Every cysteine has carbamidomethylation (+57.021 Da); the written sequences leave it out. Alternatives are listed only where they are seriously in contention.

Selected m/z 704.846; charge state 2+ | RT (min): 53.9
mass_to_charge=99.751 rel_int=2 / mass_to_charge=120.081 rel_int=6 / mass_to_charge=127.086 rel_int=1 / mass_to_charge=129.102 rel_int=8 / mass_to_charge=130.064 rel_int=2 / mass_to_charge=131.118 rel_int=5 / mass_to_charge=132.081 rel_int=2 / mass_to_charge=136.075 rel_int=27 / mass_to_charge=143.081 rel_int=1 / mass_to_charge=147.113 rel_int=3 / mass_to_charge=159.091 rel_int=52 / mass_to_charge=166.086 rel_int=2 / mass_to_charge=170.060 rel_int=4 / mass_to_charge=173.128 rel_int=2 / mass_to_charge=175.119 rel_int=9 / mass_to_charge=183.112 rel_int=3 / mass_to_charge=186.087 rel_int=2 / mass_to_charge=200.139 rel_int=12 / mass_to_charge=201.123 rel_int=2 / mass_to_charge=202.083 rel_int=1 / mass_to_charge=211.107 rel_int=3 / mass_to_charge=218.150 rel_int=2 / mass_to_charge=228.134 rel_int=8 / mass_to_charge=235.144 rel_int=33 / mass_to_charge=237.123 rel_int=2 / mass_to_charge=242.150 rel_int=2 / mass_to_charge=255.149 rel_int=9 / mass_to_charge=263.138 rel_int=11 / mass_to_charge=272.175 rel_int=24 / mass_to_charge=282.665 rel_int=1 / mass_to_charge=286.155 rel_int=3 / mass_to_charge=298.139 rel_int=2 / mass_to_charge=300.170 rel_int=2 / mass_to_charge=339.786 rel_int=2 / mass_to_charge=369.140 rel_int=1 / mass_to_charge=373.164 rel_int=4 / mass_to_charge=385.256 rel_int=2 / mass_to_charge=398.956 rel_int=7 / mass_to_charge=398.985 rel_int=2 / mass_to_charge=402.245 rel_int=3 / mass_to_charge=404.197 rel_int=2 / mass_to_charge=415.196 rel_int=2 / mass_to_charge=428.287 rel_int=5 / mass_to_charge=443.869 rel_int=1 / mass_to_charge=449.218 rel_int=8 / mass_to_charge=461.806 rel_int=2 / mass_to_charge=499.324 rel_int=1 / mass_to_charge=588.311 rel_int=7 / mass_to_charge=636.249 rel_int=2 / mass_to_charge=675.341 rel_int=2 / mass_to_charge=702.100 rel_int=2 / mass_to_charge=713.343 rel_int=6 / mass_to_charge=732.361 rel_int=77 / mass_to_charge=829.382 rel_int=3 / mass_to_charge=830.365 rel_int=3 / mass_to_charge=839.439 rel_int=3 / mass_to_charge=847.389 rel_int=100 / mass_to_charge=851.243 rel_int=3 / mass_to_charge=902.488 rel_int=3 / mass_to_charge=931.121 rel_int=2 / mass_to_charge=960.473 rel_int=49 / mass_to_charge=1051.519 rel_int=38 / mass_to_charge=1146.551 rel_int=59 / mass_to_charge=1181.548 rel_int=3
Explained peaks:
m/z 136.075: immonium Y
m/z 159.091: immonium W
m/z 175.119: y1
m/z 200.139: int. NL-28
m/z 202.083: int. GSG
m/z 228.134: int. NL
m/z 235.144: a2
m/z 263.138: b2
m/z 272.175: int. WI-28
m/z 286.155: int. VW
m/z 300.170: int. WI
m/z 402.245: y3
m/z 415.196: y8-18^2
m/z 449.218: b3
m/z 588.311: y5
m/z 675.341: y6
m/z 732.361: y7
m/z 829.382: y8-18
m/z 830.365: y8-17
m/z 847.389: y8
m/z 960.473: y9
m/z 1146.551: y10
Peptide call: YVWIDGSGENLR
Certainty: 99%
Other contenders: none found
Modified residues: none
Elemental formula: C63H93N17O20
Calculated mass: 1407.6783 Da
Bond coverage: 8 of 11
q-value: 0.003
Source protein: Glutamine synthetase (G4V9E4)
Protein's organism: Schistosoma mansoni
Measured neutral mass: 1407.677 Da
Residues the ladder does not order: Y1-V2, G8-E9, N10-L11

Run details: Sample from Schistosoma mansoni. Recorded for this sample: material: esophageal fragment of adult worm; time: adult, 45 days after mouse infection. The digestion used trypsin. Measured on Q Exactive HF.